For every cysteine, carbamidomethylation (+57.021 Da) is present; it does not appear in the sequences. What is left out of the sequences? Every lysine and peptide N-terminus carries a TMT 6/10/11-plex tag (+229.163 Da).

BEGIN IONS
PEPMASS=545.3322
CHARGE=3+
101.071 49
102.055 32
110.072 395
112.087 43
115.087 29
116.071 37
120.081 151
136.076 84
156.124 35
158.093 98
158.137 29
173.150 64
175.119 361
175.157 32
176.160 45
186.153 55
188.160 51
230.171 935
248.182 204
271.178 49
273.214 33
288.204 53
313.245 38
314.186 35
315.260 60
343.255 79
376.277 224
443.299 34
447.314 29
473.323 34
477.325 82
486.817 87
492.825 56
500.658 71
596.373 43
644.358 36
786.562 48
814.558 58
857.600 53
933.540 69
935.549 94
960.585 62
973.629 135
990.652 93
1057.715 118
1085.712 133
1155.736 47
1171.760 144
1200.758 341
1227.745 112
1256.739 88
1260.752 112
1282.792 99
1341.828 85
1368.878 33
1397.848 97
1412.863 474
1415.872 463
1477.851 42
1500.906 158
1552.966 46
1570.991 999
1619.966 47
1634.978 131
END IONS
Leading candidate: LNKASINM[Oxidation]LR 90%
Chemical formula: C65[13C]8H130N18[15N]2O19S
Monoisotopic mass: 1632.9751 Da
Mass error: -0.2 ppm
Matched intensity: 29%
Bond coverage: 7 of 9
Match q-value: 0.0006
From protein: Large ribosomal subunit protein uL30 (RPL7, P18124)
Residues: 125-134
Taxon: Homo sapiens
Precursor neutral mass: 1632.975 Da
Ions assigned: 112.087 immonium R-NH3 | 158.093 y(1)-NH3 | 175.119 y(1) | 230.171 cleaved tag | 271.178 y(2)-NH3 | 288.204 y(2) | 315.260 a(1) | 343.255 b(1) | 443.299 b(4)++ | 486.817 b(5)++ | 786.562 a(3) | 814.558 b(3) | 1057.715 a(6) | 1085.712 b(6) | 1227.745 y(9)-CH4SO | 1282.792 b(8)-CH4SO

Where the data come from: The sample comes from Homo sapiens. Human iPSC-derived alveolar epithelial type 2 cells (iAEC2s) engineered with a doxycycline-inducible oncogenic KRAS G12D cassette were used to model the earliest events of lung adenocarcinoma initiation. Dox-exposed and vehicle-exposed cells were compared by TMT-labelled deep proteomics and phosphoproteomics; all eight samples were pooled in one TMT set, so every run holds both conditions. Experimental condition: strain: iPSC line with NKX2-1 GFP and SFTPC tdTomato reporters; material: iPSC-derived alveolar epithelial type 2 cells; genotype: doxycycline-inducible KRAS G12D in AAVS1; extract: whole proteome; tmt mix: doxycycline vs vehicle. Proteolysis: trypsin. The instrument was Q Exactive HF-X. Multiply charged fragments may be listed at their singly charged m/z, since the data were charge-deconvoluted.